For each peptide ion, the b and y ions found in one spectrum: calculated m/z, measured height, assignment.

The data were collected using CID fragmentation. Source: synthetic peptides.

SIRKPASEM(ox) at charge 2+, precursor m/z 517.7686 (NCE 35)
    [166.053,580] y1
    [201.123,55] b2
    [243.163,31] b4++
    [291.690,6] b5++
    [295.096,97] y2
    [327.208,33] b6++
    [357.224,148] b3
    [370.724,33] b7++
    [382.128,125] y3
    [417.711,294] y7++
    [435.246,1000] b8++
    [453.165,189] y4
    [474.253,52] y8++
    [550.218,224] y5
    [582.372,50] b5
    [653.409,227] b6
    [678.313,95] y6
    [740.441,199] b7
    [834.414,69] y7
    [869.484,668] b8
    [947.498,1] y8

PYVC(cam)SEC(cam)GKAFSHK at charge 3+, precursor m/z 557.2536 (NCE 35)
    [186.106,5] y3++
    [259.640,3] y4++
    [261.123,224] b2
    [284.172,8] y2
    [295.158,6] y5++
    [359.206,9] y6++
    [360.192,74] b3
    [371.204,16] y3
    [387.716,8] y7++
    [467.732,43] y8++
    [518.272,24] y4
    [520.222,42] b4
    [532.253,16] y9++
    [575.769,72] y10++
    [576.744,13] b10++
    [589.309,53] y5
    [607.254,10] b5
    [650.278,3] b11++
    [655.784,383] y11++
    [693.794,7] b12++
    [705.319,1000] y12++
    [717.404,9] y6
    [736.297,28] b6
    [762.324,194] b13++
    [774.426,22] y7
    [786.850,342] y13++
    [896.328,12] b7
    [934.456,19] y8
    [953.349,8] b8
    [1063.499,3] y9
    [1081.444,6] b9
    [1150.531,10] y10
    [1152.481,3] b10
    [1299.550,1] b11
    [1310.562,2] y11
    [1386.582,4] b12

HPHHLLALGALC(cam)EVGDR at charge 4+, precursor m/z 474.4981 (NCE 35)
    [170.417,10] b4+++
    [174.087,2] y3++
    [175.119,103] y1
    [208.112,3] b5+++
    [223.622,69] y4++
    [235.119,65] b2
    [255.122,17] b4++
    [288.143,43] y5++
    [290.146,104] y2
    [307.180,10] b8+++
    [326.187,33] b9+++
    [347.167,715] y3
    [349.866,56] b10+++
    [368.158,310] y6++
    [368.206,310] b6++
    [372.178,43] b3
    [387.561,380] b11+++
    [424.700,90] y7++
    [446.236,606] y4
    [460.219,164] y8++
    [460.267,164] b8++
    [483.919,126] b13+++
    [488.729,106] y9++
    [488.777,106] b9++
    [508.605,11] y14+++
    [509.237,39] b4
    [516.942,480] b14+++
    [524.296,873] b10++
    [535.949,121] b15+++
    [545.271,36] y10++
    [554.291,40] y15+++
    [574.291,65] b16+++
    [575.278,500] y5
    [580.790,1000] y11++
    [580.838,1000] b11++
    [622.321,10] b5
    [637.332,39] y12++
    [660.853,229] b12++
    [725.375,692] b13++
    [735.309,135] y6
    [735.405,135] b6
    [762.404,11] y14++
    [803.420,22] b15++
    [806.442,2] b7
    [848.393,2] y7
    [879.459,2] y16++
    [976.452,2] y9
    [976.548,2] b9
    [1047.585,3] b10

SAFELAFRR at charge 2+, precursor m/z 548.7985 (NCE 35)
    [159.076,21] b2
    [175.119,419] y1
    [275.166,37] y4++
    [306.145,197] b3
    [331.220,55] y2
    [331.708,1000] y5++
    [396.230,121] y6++
    [435.187,255] b4
    [461.743,680] b8++
    [469.764,514] y7++
    [478.288,173] y3
    [505.283,162] y8++
    [548.271,1] b5
    [549.326,4] y4
    [619.309,77] b6
    [662.410,223] y5
    [766.377,29] b7
    [791.452,98] y6
    [922.478,959] b8
    [938.521,35] y7
    [1009.558,2] y8

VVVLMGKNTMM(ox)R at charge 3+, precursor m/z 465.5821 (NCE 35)
    [175.119,9] y1
    [199.144,168] b2
    [227.101,6] y3++
    [298.213,50] b3
    [322.154,13] y2
    [334.646,6] y5++
    [364.230,7] b7++
    [398.694,4] y6++
    [411.297,40] b4
    [421.252,12] b8++
    [427.205,79] y7++
    [453.195,30] y3
    [471.776,2] b9++
    [492.725,104] y8++
    [537.296,5] b10++
    [542.337,34] b5
    [549.267,192] y9++
    [554.242,11] y4
    [598.801,1000] y10++
    [599.359,1000] b6
    [610.814,8] b11++
    [648.335,32] y11++
    [668.285,11] y5
    [727.453,6] b7
    [796.380,1] y6
    [841.496,1] b8
    [853.402,1] y7
    [942.544,3] b9

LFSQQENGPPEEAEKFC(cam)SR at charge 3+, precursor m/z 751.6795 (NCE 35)
    [261.160,132] b2
    [262.151,42] y2
    [285.129,4] y4++
    [348.192,42] b3
    [349.176,51] y5++
    [413.697,15] y6++
    [422.182,59] y3
    [449.216,77] y7++
    [476.250,55] b4
    [513.737,89] y8++
    [569.250,151] y4
    [578.259,28] y9++
    [604.309,117] b5
    [626.785,58] y10++
    [675.311,1000] y11++
    [697.345,74] y5
    [703.822,935] y12++
    [733.352,122] b6
    [760.844,402] y13++
    [825.365,919] y14++
    [826.388,424] y6
    [842.894,12] b15++
    [847.394,82] b7
    [889.394,727] y15++
    [897.425,39] y7
    [904.416,83] b8
    [916.429,3] b16++
    [953.423,206] y16++
    [1001.469,10] b9
    [1026.467,22] y8
    [1039.960,3] b18++
    [1070.474,69] y18++
    [1098.521,4] b10
    [1155.510,16] y9
    [1227.564,22] b11
    [1252.563,24] y10
    [1349.615,7] y11
    [1356.607,12] b12
    [1406.637,6] y12
    [1427.644,3] b13
    [1520.680,2] y13
    [1556.686,9] b14
    [1684.781,1] b15

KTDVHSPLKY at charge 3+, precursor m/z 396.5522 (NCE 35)
    [115.579,1] b2++
    [173.092,42] b3++
    [182.081,149] y1
    [212.134,4] y3++
    [230.150,7] b2
    [260.660,78] y4++
    [291.156,179] b5++
    [304.176,158] y5++
    [310.176,54] y2
    [334.672,265] b6++
    [345.177,474] b3
    [372.706,49] y6++
    [383.198,6] b7++
    [422.240,1000] y7++
    [423.260,38] y3
    [439.740,58] b8++
    [444.245,34] b4
    [479.753,46] y8++
    [503.788,312] b9++
    [520.313,276] y4
    [530.277,427] y9++
    [581.304,56] b5
    [607.345,185] y5
    [668.336,16] b6
    [744.404,3] y6
    [843.472,5] y7
    [878.473,26] b8
    [958.499,1] y8

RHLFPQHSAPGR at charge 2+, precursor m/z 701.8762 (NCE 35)
    [294.167,21] b2
    [329.193,331] y3
    [376.694,28] y7++
    [390.219,53] b6++
    [400.230,127] y4
    [407.251,100] b3
    [487.262,113] y5
    [498.754,142] y9++
    [502.265,65] b8++
    [537.783,156] b9++
    [554.320,478] b4
    [555.296,113] y10++
    [586.310,53] b10++
    [623.826,441] y11++
    [624.321,305] y6
    [651.373,121] b5
    [779.431,138] b6
    [849.433,744] y8
    [916.490,165] b7
    [996.501,511] y9
    [1003.522,217] b8
    [1074.559,677] b9
    [1109.585,493] y10
    [1228.633,217] b11
    [1246.644,1000] y11

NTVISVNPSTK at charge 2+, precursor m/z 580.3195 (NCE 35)
    [216.098,167] b2
    [248.160,6] y2
    [315.166,350] b3
    [323.182,1] y6++
    [335.193,7] y3
    [423.240,4] y8++
    [428.250,233] b4
    [432.245,130] y4
    [472.774,36] y9++
    [515.282,83] b5
    [523.298,16] y10++
    [546.288,206] y5
    [614.351,41] b6
    [645.357,163] y6
    [728.394,68] b7
    [732.389,535] y7
    [825.446,3] b8
    [845.473,1000] y8
    [912.479,10] b9
    [944.541,303] y9
    [1013.526,20] b10

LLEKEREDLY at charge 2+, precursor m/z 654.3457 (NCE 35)
    [182.081,1] y1
    [227.175,148] b2
    [295.165,89] y2
    [307.181,1] b5++
    [348.172,1] y5++
    [356.218,58] b3
    [385.232,49] b6++
    [410.192,7] y3
    [449.753,41] b7++
    [476.740,130] y7++
    [484.313,60] b4
    [507.267,1000] b8++
    [539.235,7] y4
    [541.262,447] y8++
    [563.809,746] b9++
    [597.804,333] y9++
    [613.356,74] b5
    [695.336,201] y5
    [769.457,115] b6
    [824.378,372] y6
    [898.499,74] b7
    [952.473,329] y7
    [1013.526,280] b8
    [1081.516,396] y8
    [1126.610,66] b9
    [1194.600,18] y9

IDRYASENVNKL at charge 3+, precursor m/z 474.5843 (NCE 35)
    [132.102,1] y1
    [187.624,2] y3++
    [229.118,72] b2
    [237.158,28] y4++
    [260.197,178] y2
    [274.645,11] b4++
    [294.179,196] y5++
    [310.164,106] b5++
    [353.680,126] b6++
    [358.701,94] y6++
    [374.240,937] y3
    [385.219,123] b3
    [402.217,197] y7++
    [418.201,606] b7++
    [473.308,11] y4
    [475.222,3] b8++
    [519.267,13] y9++
    [524.757,474] b9++
    [548.283,38] b4
    [581.778,133] b10++
    [587.351,1000] y5
    [597.317,227] y10++
    [619.320,466] b5
    [645.826,421] b11++
    [654.831,601] y11++
    [706.352,215] b6
    [716.394,111] y6
    [803.426,92] y7
    [835.394,186] b7
    [874.463,8] y8
    [949.437,84] b8
    [1048.506,26] b9
    [1162.549,33] b10

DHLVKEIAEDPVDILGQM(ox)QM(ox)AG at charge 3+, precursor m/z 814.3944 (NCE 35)
    [253.093,36] b2
    [294.112,18] y3
    [297.174,4] b5++
    [366.177,23] b3
    [418.237,16] b7++
    [422.170,12] y4
    [465.246,32] b4
    [518.277,69] b9++
    [569.206,81] y5
    [575.791,106] b10++
    [593.341,23] b5
    [624.317,33] b11++
    [673.851,184] b12++
    [697.264,71] y6
    [722.383,108] b6
    [731.365,213] b13++
    [754.286,247] y7
    [787.907,337] b14++
    [835.467,76] b7
    [844.449,450] b15++
    [867.370,161] y8
    [872.959,240] b16++
    [906.504,24] b8
    [936.989,127] b17++
    [980.454,42] y9
    [988.969,19] y18++
    [1010.506,96] b18++
    [1035.547,1000] b9
    [1038.503,19] y19++
    [1074.536,94] b19++
    [1095.481,79] y10
    [1148.053,72] b20++
    [1150.574,36] b10
    [1163.574,4] y21++
    [1183.572,9] b21++
    [1194.549,5] y11
    [1247.627,7] b11
    [1291.602,38] y12
    [1346.695,4] b12
    [1406.629,28] y13
    [1461.722,3] b13
    [1535.672,6] y14
    [1574.806,1] b14
    [1606.709,8] y15
    [1848.835,1] y17